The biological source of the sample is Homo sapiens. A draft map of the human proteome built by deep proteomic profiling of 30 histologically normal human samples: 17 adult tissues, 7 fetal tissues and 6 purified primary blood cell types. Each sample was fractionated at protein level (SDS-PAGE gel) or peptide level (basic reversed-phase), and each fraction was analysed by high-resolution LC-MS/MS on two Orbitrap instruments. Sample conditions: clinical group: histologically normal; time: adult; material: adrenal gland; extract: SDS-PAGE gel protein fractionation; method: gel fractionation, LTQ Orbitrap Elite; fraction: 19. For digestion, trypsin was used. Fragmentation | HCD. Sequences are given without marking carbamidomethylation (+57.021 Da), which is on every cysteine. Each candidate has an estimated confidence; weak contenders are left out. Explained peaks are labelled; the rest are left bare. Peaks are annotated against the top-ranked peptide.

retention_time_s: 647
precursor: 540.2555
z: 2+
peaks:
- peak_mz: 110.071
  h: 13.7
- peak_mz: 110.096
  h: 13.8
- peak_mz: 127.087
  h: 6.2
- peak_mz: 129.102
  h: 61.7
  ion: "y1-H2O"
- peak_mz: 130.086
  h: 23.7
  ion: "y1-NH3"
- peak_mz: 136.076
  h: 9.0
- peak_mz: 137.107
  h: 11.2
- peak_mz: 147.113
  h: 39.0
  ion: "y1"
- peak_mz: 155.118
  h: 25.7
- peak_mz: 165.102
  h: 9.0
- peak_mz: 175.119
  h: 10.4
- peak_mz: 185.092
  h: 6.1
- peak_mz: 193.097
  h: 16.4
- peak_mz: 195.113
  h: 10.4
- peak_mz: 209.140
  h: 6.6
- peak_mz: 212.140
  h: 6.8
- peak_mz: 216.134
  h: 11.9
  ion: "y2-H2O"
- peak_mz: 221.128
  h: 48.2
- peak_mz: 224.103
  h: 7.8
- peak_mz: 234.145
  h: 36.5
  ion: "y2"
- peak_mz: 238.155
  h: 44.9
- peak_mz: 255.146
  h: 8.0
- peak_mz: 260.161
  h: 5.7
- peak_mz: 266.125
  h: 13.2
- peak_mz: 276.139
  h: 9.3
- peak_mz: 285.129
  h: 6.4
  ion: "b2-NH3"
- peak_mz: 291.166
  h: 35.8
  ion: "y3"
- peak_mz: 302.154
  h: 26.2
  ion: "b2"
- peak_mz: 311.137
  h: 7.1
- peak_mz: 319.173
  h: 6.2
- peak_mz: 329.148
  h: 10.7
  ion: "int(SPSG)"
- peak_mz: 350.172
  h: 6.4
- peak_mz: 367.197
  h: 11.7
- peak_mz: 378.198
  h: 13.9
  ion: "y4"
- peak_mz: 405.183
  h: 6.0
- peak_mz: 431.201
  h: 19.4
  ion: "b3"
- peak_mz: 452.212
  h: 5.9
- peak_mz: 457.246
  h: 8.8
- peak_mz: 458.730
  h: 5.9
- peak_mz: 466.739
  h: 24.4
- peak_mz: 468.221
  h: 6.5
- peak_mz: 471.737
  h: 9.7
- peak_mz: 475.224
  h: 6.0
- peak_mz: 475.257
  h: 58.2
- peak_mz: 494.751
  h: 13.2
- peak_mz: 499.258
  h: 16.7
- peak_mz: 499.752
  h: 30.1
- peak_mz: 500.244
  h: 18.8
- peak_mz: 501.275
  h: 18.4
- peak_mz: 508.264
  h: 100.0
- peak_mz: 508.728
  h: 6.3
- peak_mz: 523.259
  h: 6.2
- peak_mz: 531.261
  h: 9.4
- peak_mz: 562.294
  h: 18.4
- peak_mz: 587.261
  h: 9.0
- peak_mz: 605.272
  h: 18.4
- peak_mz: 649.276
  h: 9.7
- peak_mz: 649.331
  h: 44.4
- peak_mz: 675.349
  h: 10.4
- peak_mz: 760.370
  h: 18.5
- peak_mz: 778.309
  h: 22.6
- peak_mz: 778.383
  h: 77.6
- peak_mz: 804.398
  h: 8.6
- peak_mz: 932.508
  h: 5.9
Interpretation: [+42.0106]-MKESSPSGSK (confident, 99%)
PTMs: acetylation on the N-terminus; Elemental formula: C43H74N12O18S; Error: -0.0 ppm; Protein: MICOS complex subunit MIC19 (CHCHD3, Q9NX63); Position in protein: 36-45; Species: Homo sapiens; Precursor neutral mass: 1078.496 Da; Residues whose order the peaks leave open: M1-K2, S4-P6